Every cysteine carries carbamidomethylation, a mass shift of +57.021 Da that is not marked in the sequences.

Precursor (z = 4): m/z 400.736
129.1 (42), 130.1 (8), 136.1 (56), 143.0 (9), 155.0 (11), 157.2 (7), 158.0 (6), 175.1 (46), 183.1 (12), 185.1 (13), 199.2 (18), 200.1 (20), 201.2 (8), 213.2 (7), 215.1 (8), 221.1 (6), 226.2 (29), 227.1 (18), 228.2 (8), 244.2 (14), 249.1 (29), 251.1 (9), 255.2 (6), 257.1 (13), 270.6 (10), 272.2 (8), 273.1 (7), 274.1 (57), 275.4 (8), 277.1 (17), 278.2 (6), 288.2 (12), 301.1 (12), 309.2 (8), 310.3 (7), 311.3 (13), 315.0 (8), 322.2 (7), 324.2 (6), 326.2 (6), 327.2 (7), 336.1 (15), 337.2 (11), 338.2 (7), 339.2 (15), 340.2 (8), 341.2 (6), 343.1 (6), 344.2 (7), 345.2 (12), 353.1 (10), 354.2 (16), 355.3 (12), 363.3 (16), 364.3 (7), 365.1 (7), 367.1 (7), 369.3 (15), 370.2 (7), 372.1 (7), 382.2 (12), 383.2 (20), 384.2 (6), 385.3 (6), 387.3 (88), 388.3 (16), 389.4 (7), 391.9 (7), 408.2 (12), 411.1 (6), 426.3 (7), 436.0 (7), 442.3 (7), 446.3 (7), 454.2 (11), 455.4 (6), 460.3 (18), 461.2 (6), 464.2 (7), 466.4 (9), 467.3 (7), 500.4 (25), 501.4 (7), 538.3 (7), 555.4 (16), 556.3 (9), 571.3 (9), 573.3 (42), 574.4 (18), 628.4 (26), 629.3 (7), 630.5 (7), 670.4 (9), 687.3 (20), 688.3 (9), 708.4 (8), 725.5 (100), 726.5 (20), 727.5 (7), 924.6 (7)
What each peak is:
- y1, 175.1
- y2, 274.1
- y3, 387.3
- y4, 500.4
- y5, 571.3
- y6, 628.4
- y7, 725.5
- y7++, 363.3
- y9, 924.6
- b2, 277.1
- y2-NH3, 257.1
- y3-H2O, 369.3
- y7-NH3, 708.4
- a2, 249.1
- imm Y, 136.1
- y3 iso1, 388.3
- y4 iso1, 501.4
- y6 iso1, 629.3
- y7 iso1, 726.5
First choice: IYGDQVAKPGAIIVR (0.99)
Modified residues: none
Chemical formula: C73H122N20O20
Monoisotopic mass: 1598.9144 Da
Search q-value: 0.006
Measured neutral mass: 1598.915 Da
Residues the ladder does not order: I1-Y2, G3-V6, A7-K8

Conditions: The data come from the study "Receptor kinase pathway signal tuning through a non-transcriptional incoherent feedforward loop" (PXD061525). The sample originates from Arabidopsis thaliana. Sample details: treatment: CLE45 peptide; material: roots; dose: 20 nM; time: 3 h treatment; extract: anti-GFP immunoprecipitate, gel lane 15-250 kDa. Digestion of the proteins employed trypsin. Data were collected on Orbitrap Fusion. Fragment m/z values are accurate only to about 0.5.